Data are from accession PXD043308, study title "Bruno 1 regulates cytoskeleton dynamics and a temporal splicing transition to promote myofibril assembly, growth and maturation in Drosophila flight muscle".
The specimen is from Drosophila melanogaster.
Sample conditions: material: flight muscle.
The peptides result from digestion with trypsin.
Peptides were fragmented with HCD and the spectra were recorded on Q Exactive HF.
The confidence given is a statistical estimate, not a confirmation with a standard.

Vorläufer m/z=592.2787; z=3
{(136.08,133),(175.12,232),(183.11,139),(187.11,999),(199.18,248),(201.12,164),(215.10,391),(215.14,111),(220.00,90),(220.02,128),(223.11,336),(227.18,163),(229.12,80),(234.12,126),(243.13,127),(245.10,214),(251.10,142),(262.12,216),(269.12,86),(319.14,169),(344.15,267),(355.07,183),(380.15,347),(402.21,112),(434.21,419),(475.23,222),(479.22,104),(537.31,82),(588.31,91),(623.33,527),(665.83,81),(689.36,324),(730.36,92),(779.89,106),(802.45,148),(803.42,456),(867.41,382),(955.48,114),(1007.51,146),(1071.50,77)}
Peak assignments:
175.12,y1 +R
623.33,y5
867.41,y7 +PM[Oxidation]
434.21,y7^2
1071.50,y9 +GF
215.10,b2 +DV
344.15,b3 +E
803.42,y7-CH4SO
402.21,y7-CH4SO^2
1007.51,y9-CH4SO
187.11,a2
319.14,internal NFG
Rank 1: DVEVNFGFPM[Oxidation]PHVDR - 90%
Formula: C79H115N21O24S
Monoisotopic mass: 1773.8145 Da
Matched intensity: 49%
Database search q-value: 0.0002
Taxon: Drosophila melanogaster
Measured neutral mass: 1773.814 Da